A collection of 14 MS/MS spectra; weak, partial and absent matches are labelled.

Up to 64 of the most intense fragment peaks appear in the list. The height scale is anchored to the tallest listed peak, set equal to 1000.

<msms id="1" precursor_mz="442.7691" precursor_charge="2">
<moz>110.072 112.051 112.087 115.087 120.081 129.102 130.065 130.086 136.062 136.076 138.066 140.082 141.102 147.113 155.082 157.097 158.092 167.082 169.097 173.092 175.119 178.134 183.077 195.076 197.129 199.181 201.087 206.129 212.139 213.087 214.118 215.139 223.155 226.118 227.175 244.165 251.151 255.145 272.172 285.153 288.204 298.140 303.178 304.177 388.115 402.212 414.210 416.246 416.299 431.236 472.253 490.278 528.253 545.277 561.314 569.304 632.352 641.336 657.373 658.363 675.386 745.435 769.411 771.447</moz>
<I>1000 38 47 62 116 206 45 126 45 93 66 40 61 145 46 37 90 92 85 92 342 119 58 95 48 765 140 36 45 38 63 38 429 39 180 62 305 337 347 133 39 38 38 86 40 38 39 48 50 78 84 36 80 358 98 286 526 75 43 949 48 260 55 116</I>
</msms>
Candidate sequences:
1) LIINQQR: 0.95
Modified residues: none
Precursor error: -0.3 ppm
Matched intensity: 33%
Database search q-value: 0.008
From protein: SFRICE_014381 (LOC118264435, A0A2H1WTJ1)
Protein's organism: Spodoptera frugiperda
Observed mass: 883.524 Da
Annotation:
112.087: immonium R-NH3
158.092: y1-NH3
175.119: y1
199.181: a2
227.175: b2
303.178: y2
414.210: y3-NH3
431.236: y3
528.253: y4-NH3
545.277: y4
641.336: y5-NH3
658.363: y5
771.447: y6

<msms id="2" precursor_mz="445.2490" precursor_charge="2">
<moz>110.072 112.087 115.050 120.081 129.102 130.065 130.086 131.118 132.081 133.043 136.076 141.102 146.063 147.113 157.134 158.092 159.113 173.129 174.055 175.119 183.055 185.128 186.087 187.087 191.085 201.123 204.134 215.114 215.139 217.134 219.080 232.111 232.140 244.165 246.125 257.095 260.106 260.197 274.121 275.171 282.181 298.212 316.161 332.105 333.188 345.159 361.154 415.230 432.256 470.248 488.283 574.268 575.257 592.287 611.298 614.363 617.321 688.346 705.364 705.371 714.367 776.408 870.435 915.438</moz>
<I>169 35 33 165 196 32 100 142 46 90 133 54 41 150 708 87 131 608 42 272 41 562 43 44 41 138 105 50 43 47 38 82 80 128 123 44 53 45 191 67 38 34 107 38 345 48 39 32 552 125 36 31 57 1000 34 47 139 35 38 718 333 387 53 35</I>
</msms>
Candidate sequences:
1) LALC[+57.0215]VTGR: 0.99
Modified residues: carbamidomethylation on C4
Precursor error: -1.9 ppm
Matched intensity: 68%
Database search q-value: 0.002
Observed mass: 888.483 Da
Annotation:
112.087: immonium R-NH3
133.043: immonium C(cam)
157.134: a2
158.092: y1-NH3
173.129: internal VT-CO
175.119: y1
185.128: b2
201.123: internal VT
215.114: y2-NH3
232.111: internal C[+57.0215]V-CO
232.140: y2
246.125: internal LC[+57.0215]-CO
260.106: internal C[+57.0215]V
274.121: internal LC[+57.0215]
298.212: b3
316.161: y3-NH3
333.188: y3
345.159: internal ALC[+57.0215]
361.154: internal C[+57.0215]VT
415.230: y4-NH3
432.256: y4
575.257: y5-NH3
592.287: y5
688.346: y6-NH3
705.371: y6
776.408: y7

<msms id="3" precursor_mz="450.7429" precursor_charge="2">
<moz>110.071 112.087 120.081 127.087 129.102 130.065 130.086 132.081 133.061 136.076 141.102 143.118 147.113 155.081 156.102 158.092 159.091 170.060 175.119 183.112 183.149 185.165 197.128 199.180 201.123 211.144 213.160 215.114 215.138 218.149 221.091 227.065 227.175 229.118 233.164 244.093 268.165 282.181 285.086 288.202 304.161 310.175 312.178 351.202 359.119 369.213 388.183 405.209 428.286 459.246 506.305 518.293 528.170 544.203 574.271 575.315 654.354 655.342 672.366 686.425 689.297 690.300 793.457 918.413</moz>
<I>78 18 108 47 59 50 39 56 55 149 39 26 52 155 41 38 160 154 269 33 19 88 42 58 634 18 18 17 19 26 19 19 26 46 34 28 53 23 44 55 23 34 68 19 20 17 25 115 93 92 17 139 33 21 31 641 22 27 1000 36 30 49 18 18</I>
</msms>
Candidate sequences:
1) DIPGLTER: 0.98
Modified residues: none
Precursor error: +0.0 ppm
Matched intensity: 61%
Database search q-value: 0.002
Observed mass: 899.471 Da
Annotation:
112.087: immonium R-NH3
127.087: internal PG-CO
155.081: internal PG
158.092: y1-NH3
175.119: y1
183.149: internal IP-CO
197.128: internal LT-H2O
201.123: a2
211.144: internal IP
215.138: internal LT
229.118: b2
268.165: internal IPG
304.161: y2
369.213: internal PGLT
388.183: y3-NH3
405.209: y3
518.293: y4
575.315: y5
654.354: y6-H2O
655.342: y6-NH3
672.366: y6

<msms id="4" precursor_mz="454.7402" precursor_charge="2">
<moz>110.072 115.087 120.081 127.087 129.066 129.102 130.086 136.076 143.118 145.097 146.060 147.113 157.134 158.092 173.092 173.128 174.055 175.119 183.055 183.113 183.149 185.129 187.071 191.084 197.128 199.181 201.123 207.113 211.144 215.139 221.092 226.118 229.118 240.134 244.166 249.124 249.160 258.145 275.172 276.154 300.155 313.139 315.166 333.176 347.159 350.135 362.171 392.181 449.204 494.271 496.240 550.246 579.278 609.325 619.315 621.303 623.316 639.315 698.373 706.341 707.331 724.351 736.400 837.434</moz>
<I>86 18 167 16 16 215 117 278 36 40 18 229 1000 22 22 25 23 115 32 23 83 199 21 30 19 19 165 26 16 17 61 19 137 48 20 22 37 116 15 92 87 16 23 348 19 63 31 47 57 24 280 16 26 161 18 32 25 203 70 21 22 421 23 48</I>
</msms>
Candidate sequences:
1) ALDLYGEK: 0.99
Modified residues: none
Precursor error: +0.8 ppm
Matched intensity: 73%
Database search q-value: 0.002
Observed mass: 907.466 Da
Annotation:
129.102: y1-H2O
130.086: y1-NH3
136.076: immonium Y
147.113: y1
157.134: a2
185.129: b2
187.071: internal GE
201.123: internal LD-CO
221.092: internal YG
229.118: internal LD
258.145: y2-H2O
276.154: y2
300.155: b3
315.166: y3-H2O
333.176: y3
350.135: internal YGE
392.181: internal DLY
449.204: internal DLYG
496.240: y4
609.325: y5
706.341: y6-H2O
707.331: y6-NH3
724.351: y6
837.434: y7

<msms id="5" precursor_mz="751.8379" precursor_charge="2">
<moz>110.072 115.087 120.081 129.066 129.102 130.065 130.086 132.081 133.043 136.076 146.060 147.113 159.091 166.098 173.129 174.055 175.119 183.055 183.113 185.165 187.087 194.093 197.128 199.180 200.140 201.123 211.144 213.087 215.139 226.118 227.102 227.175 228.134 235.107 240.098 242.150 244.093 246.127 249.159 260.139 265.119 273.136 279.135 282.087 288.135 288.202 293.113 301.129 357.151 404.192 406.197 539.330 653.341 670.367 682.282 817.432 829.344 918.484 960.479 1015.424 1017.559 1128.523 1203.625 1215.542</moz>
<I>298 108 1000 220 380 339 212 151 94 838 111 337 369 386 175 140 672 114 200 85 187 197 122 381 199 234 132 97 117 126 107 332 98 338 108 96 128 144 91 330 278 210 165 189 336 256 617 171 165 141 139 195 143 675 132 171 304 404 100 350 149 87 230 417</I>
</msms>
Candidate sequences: unidentified
Observed mass: 1501.661 Da

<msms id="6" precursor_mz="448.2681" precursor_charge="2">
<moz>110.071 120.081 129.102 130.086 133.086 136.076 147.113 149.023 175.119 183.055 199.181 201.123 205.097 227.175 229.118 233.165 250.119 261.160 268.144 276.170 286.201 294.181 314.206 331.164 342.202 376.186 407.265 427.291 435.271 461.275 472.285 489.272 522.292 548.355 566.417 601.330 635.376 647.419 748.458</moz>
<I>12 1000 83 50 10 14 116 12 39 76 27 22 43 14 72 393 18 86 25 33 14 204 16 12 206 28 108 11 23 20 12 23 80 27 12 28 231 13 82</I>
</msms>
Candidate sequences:
1) FLLDLFK: 0.95
Modified residues: none
Precursor error: +0.2 ppm
Matched intensity: 87%
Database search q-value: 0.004
Observed mass: 894.522 Da
Annotation:
120.081: immonium F
129.102: y1-H2O
130.086: y1-NH3
147.113: y1
199.181: internal LL-CO
201.123: internal LD-CO
227.175: internal LL
229.118: internal LD
233.165: a2
261.160: b2
276.170: y2-H2O
294.181: y2
342.202: internal LLD
376.186: internal DLF
407.265: y3
461.275: a4
489.272: b4
522.292: y4
635.376: y5
748.458: y6

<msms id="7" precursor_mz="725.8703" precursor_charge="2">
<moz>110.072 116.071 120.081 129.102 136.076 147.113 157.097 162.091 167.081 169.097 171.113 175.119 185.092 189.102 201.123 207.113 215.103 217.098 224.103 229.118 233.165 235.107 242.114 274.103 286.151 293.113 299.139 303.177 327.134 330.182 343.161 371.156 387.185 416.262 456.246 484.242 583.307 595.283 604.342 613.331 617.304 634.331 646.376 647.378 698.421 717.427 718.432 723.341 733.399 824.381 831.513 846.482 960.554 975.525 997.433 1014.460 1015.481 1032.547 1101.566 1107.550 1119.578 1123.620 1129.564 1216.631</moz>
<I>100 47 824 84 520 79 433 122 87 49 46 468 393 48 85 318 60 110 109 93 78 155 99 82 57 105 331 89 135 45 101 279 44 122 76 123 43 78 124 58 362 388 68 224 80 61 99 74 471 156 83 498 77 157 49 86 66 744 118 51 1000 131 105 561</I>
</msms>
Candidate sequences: not identified
Observed mass: 1449.726 Da

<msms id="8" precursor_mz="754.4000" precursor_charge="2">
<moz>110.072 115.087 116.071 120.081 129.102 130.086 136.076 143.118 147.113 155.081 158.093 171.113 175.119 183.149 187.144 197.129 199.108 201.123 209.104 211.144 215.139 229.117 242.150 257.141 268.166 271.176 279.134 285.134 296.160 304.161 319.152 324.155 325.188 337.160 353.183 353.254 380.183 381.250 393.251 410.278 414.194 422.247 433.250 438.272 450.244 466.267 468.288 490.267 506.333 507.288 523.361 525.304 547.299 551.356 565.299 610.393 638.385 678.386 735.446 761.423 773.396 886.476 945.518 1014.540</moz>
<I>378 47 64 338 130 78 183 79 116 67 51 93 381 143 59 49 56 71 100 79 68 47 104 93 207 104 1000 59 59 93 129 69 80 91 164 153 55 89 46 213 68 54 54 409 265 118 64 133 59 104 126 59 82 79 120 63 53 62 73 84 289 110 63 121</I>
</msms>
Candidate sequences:
1) PVAYASRSLTSAER: 0.25
2) GLPSDKMTGLFVSR: 0.25
Observed mass: 1506.785 Da
Annotation for the first candidate:
136.076: immonium Y
158.093: y1-NH3
175.119: y1
197.129: b2
268.166: b3
304.161: y2
945.518: b9

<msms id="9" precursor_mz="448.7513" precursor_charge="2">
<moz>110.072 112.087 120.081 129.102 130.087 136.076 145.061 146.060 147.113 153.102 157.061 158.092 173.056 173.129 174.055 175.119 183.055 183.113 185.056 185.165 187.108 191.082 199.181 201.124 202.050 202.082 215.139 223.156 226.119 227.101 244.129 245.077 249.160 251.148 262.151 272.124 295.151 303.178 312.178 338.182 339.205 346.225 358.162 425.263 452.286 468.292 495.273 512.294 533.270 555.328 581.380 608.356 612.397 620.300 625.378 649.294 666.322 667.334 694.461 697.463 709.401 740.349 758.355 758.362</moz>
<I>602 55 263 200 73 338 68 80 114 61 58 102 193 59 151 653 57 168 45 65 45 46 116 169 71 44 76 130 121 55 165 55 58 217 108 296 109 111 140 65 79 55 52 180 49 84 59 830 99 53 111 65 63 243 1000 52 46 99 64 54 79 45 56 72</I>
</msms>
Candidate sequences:
1) DGVLSIHR: 0.95
Modified residues: none
Precursor error: +0.5 ppm
Matched intensity: 54%
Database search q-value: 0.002
Observed mass: 895.488 Da
Annotation:
110.072: immonium H
112.087: immonium R-NH3
145.061: a2
158.092: y1-NH3
173.056: b2
173.129: internal LS-CO
175.119: y1
183.113: internal LS-H2O
201.124: internal LS
244.129: a3
272.124: b3
295.151: y2-NH3
312.178: y2
338.182: internal SIH
425.263: y3
495.273: y4-NH3
512.294: y4
608.356: y5-NH3
625.378: y5

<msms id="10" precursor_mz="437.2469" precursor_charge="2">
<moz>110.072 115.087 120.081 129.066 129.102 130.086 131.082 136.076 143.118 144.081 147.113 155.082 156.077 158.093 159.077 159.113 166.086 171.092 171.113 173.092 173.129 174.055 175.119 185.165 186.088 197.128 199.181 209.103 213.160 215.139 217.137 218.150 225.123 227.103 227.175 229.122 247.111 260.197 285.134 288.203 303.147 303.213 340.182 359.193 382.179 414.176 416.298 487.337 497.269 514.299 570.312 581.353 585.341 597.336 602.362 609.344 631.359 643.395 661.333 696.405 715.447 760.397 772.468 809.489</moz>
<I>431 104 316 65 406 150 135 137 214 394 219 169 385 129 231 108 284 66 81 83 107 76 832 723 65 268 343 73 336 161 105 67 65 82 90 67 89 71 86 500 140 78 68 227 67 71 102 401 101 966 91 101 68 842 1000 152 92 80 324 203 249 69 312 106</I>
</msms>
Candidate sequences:
1) IVM[+15.9949]PELR: 0.90
Modified residues: oxidation on M3
Precursor error: +0.3 ppm
Matched intensity: 35%
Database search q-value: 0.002
Observed mass: 872.479 Da
Annotation:
158.093: y1-NH3
175.119: y1
185.165: a2
213.160: b2
288.203: y2
497.269: y4-NH3
514.299: y4
597.336: y5-CH4SO
661.333: y5
696.405: y6-CH4SO
760.397: y6

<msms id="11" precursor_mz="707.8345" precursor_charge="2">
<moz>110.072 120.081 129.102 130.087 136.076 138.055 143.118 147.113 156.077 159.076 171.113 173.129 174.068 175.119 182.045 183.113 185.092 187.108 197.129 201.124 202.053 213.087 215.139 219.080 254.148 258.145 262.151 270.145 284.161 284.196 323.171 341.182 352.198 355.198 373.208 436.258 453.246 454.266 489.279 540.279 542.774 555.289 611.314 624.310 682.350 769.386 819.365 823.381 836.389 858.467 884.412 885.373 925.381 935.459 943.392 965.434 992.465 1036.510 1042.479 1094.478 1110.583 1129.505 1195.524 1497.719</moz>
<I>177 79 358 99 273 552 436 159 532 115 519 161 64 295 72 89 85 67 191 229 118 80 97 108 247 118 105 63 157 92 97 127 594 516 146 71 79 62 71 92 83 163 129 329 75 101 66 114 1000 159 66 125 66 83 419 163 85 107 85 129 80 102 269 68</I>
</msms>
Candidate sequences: none found
Observed mass: 1413.654 Da

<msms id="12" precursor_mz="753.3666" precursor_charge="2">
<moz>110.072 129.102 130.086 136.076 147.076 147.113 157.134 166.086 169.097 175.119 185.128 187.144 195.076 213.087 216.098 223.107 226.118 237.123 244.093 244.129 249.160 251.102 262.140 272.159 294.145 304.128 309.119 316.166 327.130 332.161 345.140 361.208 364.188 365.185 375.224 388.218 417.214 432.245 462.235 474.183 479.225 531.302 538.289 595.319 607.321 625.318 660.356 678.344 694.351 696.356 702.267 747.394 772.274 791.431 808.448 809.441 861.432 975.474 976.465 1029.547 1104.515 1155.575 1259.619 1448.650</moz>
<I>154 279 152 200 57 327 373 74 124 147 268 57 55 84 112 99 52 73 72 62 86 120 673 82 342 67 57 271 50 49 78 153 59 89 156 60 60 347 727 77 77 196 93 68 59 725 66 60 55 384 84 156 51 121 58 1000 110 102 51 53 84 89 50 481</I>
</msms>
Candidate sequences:
1) VM[+15.9949]HSLVNC[+57.0215]AIAM[+15.9949]K: 0.60
Observed mass: 1504.719 Da
Annotation:
110.072: immonium H
129.102: y1-H2O
130.086: y1-NH3
147.113: y1
294.145: y2
365.185: y3
479.225: b8++
1259.619: y11

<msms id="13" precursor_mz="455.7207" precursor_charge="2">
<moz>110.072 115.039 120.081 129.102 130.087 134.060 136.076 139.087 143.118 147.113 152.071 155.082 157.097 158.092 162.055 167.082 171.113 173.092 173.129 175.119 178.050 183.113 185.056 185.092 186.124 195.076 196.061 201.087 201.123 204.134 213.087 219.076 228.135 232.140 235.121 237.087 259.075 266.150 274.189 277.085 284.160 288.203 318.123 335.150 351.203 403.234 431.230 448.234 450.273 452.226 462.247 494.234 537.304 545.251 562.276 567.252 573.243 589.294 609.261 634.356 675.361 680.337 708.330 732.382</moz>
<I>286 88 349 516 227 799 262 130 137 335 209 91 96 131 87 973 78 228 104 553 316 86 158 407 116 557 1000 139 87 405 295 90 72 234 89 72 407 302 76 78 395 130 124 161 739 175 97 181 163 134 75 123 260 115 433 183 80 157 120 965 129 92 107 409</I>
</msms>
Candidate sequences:
1) EM[+15.9949]PSVFGK: 0.98
Modified residues: oxidation on M2
Precursor error: +0.3 ppm
Matched intensity: 35%
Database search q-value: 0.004
Observed mass: 909.427 Da
Annotation:
120.081: immonium F
129.102: y1-H2O
130.087: y1-NH3
147.113: y1
186.124: y2-H2O
204.134: y2
213.087: b2-CH4SO
259.075: b2-H2O
266.150: internal PSV-H2O
277.085: b2
284.160: internal PSV
351.203: y3
431.230: internal PSVF
450.273: y4
537.304: y5
634.356: y6

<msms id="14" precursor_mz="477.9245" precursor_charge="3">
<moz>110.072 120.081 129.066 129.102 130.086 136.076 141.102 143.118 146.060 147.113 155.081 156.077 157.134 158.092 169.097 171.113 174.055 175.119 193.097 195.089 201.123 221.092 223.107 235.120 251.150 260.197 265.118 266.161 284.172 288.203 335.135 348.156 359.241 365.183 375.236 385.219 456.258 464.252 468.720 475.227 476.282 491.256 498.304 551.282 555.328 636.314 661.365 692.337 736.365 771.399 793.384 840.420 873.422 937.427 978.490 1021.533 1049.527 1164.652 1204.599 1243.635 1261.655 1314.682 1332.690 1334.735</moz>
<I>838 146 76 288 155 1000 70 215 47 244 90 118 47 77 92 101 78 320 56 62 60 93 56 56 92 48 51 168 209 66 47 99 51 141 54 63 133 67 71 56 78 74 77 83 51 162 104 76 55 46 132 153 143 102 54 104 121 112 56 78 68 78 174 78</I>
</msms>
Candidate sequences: none found
Observed mass: 1430.752 Da

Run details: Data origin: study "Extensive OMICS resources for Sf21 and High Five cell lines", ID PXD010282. Organisms in this study: Spodoptera frugiperda and Trichoplusia ni. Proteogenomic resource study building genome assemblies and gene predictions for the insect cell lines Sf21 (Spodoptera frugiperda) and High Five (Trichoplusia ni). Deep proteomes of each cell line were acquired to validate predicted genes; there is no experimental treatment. Digestion of the proteins employed trypsin. Fragments with a clear isotope pattern were recalculated as singly charged ions.